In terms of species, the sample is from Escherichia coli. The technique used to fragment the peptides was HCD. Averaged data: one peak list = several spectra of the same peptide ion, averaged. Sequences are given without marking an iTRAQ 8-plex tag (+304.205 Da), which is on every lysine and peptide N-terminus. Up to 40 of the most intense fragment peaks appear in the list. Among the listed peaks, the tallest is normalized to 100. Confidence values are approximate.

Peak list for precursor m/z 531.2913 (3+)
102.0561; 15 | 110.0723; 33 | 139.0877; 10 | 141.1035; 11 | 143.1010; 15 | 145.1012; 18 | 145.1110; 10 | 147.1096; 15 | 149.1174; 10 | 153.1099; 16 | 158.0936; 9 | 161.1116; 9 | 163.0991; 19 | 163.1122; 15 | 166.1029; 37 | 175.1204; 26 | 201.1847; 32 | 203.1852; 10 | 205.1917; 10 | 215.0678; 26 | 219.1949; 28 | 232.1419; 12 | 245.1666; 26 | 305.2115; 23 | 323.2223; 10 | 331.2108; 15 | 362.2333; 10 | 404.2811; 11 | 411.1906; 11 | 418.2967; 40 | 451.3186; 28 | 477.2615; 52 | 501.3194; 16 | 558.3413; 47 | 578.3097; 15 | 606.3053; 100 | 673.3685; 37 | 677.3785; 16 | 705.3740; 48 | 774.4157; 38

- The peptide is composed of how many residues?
  Number of residues: 13.

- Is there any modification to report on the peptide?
  Yes, it carries deamidation on N7.

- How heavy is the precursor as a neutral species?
  The expression (m/z − 1.00728) × 3 evaluates to 1590.852 Da.

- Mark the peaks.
  y(1)	175.1204
y(2)	232.1419
y(3)	331.2108
y(5)	501.3194
y(6)	558.3413
y(7)	673.3685
y(8)	774.4157
b(1)	362.2333
b(2)	477.2615
b(3)	606.3053
b(4)	705.3740
y(1)-NH3	158.0936
a(3)	578.3097
a(4)	677.3785
immonium E	102.0561
cleaved tag	305.2115

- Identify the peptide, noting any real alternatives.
  - GDEVLTN(deam)GGLVGR (very high, 99%)

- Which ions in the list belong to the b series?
  b1, b2, b3 and b4.

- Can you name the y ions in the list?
  y1, y2, y3, y5, y6, y7 and y8.